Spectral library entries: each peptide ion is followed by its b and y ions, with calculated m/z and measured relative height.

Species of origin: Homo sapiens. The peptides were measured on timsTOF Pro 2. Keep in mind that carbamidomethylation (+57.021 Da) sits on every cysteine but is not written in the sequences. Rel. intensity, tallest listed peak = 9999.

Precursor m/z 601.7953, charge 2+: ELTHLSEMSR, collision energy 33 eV
mz[722.350] = 9999 (y6); mz[609.266] = 8876 (y5); mz[859.409] = 4467 (y7); mz[481.241] = 3142 (b4); mz[393.191] = 3054 (y3); mz[594.325] = 2219 (b5);
mz[960.457] = 2219 (y8); mz[522.234] = 2162 (y4); mz[262.151] = 2075 (y2); mz[941.440] = 1874 (b8); mz[243.134] = 1383 (b2); mz[1073.541] = 893 (y9)

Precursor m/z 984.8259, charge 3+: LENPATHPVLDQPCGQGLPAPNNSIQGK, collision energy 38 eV
mz[879.417] = 9999 (b16(2+)); mz[907.928] = 9384 (b17(2+)); mz[1025.537] = 8993 (y10); mz[940.950] = 8100 (y18(2+)); mz[964.470] = 5864 (b18(2+)); mz[513.272] = 5585 (y10(2+));
mz[857.448] = 5195 (y8); mz[532.309] = 5141 (y5); mz[1298.651] = 3352 (y25(2+)); mz[690.865] = 1899 (y14(2+)); mz[1048.515] = 1173 (b20(2+))

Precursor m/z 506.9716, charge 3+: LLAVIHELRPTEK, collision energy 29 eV
mz[505.275] = 9999 (y8(2+)); mz[630.357] = 8442 (y5); mz[646.870] = 8324 (y11(2+)); mz[647.424] = 6767 (b6); mz[561.817] = 5986 (y9(2+)); mz[397.281] = 4851 (b4);
mz[872.484] = 4670 (y7); mz[703.412] = 4072 (y12(2+)); mz[474.256] = 3833 (y4); mz[743.441] = 3713 (y6); mz[1009.543] = 3354 (y8); mz[1122.627] = 2934 (y9)

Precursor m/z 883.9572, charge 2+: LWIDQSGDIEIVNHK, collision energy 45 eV
mz[398.215] = 9999 (y3); mz[497.283] = 9906 (y4); mz[1111.574] = 8793 (y10); mz[610.367] = 7592 (y5); mz[528.282] = 6664 (b4); mz[1239.633] = 6113 (y11);
mz[1354.660] = 5556 (y12); mz[1024.542] = 4814 (y9); mz[967.521] = 3982 (y8)

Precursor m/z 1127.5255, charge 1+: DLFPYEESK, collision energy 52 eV
mz[655.293] = 9999 (y5); mz[363.187] = 7826 (y3); mz[473.239] = 7563 (b4); mz[894.388] = 6381 (b7); mz[636.303] = 5659 (b5); mz[1012.499] = 5659 (y8);
mz[899.415] = 5063 (y7); mz[765.345] = 4211 (b6); mz[492.230] = 3947 (y4); mz[752.346] = 3486 (y6)

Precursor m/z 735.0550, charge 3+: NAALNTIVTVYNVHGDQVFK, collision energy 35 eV
mz[753.391] = 9999 (y13(2+)); mz[703.857] = 5893 (y12(2+)); mz[653.333] = 5605 (y11(2+)); mz[917.478] = 5161 (y16(2+)); mz[294.181] = 5063 (y2); mz[974.020] = 4809 (y17(2+));
mz[693.357] = 4267 (y6); mz[809.933] = 3408 (y14(2+)); mz[484.251] = 3344 (b5); mz[186.087] = 3152 (b2); mz[1206.590] = 3056 (y10); mz[860.457] = 2739 (y15(2+));
mz[257.124] = 2707 (b3); mz[370.208] = 2261 (b4); mz[521.308] = 2197 (y4); mz[830.416] = 2165 (y7); mz[636.335] = 1942 (y5); mz[1305.659] = 1815 (y11);
mz[698.383] = 1592 (b7); mz[1009.539] = 1560 (y18(2+)); mz[1406.706] = 1496 (y12); mz[1043.527] = 1465 (y9); mz[585.299] = 1274 (b6); mz[929.484] = 955 (y8);
mz[898.499] = 796 (b9); mz[1505.775] = 637 (y13)

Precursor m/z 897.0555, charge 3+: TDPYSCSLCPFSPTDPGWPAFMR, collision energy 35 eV
mz[621.318] = 9999 (y5); mz[311.163] = 8070 (y5(2+)); mz[883.395] = 8022 (y15(2+)); mz[681.319] = 6445 (y12(2+)); mz[1328.529] = 5937 (b11); mz[637.803] = 5634 (y11(2+));
mz[453.228] = 5532 (y3); mz[807.397] = 5278 (y6); mz[961.471] = 5024 (y8); mz[1177.546] = 4770 (y10); mz[481.239] = 4721 (y8(2+)); mz[1274.599] = 4516 (y11);
mz[803.380] = 4162 (y14(2+)); mz[524.265] = 3806 (y4); mz[924.377] = 3806 (b8); mz[1415.561] = 3757 (b12); mz[1361.631] = 3198 (y12); mz[1084.407] = 2793 (b9);
mz[724.261] = 2588 (b6); mz[564.230] = 2488 (b5); mz[1512.613] = 2030 (b13); mz[864.419] = 1726 (y7); mz[1076.498] = 1269 (y9)

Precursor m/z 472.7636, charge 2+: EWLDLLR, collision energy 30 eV
mz[629.398] = 9999 (y5); mz[516.314] = 4755 (y4); mz[544.240] = 2917 (b4); mz[288.203] = 2500 (y2); mz[815.477] = 2353 (y6); mz[401.287] = 2157 (y3)

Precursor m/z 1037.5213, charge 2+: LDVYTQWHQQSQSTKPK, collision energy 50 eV
mz[592.298] = 9999 (b5); mz[775.431] = 9906 (y7); mz[1043.495] = 8725 (b8); mz[1171.553] = 8090 (b9); mz[560.340] = 7270 (y5); mz[1168.607] = 5546 (y10);
mz[720.356] = 5454 (b6); mz[1299.612] = 4182 (b10)

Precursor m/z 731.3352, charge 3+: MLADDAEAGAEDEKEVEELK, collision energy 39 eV
mz[974.437] = 9999 (y18(2+)); mz[723.852] = 9237 (y13(2+)); mz[688.333] = 8681 (y12(2+)); mz[938.918] = 8681 (y17(2+)); mz[518.282] = 7460 (y4); mz[823.891] = 7055 (y15(2+));
mz[559.782] = 6801 (y9(2+)); mz[1318.637] = 6293 (y11); mz[874.488] = 5634 (y7); mz[788.373] = 5532 (y14(2+)); mz[881.405] = 4770 (y16(2+)); mz[431.196] = 4060 (b4);
mz[788.328] = 3960 (b15(2+)); mz[1030.979] = 3960 (y19(2+)); mz[389.239] = 3757 (y3); mz[617.350] = 3757 (y5); mz[1003.531] = 3757 (y8); mz[546.223] = 3249 (b5);
mz[746.393] = 3147 (y6); mz[1247.600] = 3147 (y10); mz[1118.558] = 2741 (y9); mz[1375.659] = 2132 (y12)

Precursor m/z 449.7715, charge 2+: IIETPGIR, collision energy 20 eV
mz[672.367] = 9999 (y6); mz[457.266] = 2676 (b4); mz[785.452] = 2553 (y7); mz[227.175] = 2206 (b2); mz[543.325] = 2181 (y5); mz[442.277] = 1722 (y4);
mz[356.218] = 1611 (b3); mz[724.424] = 1289 (b7)

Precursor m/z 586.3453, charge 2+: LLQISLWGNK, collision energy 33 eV
mz[704.373] = 9999 (y6); mz[504.257] = 6059 (y4); mz[318.177] = 5283 (y3); mz[355.234] = 4804 (b3); mz[817.457] = 4416 (y7); mz[1058.599] = 4025 (y9);
mz[945.515] = 3808 (y8); mz[617.341] = 3420 (y5); mz[468.318] = 2510 (b4)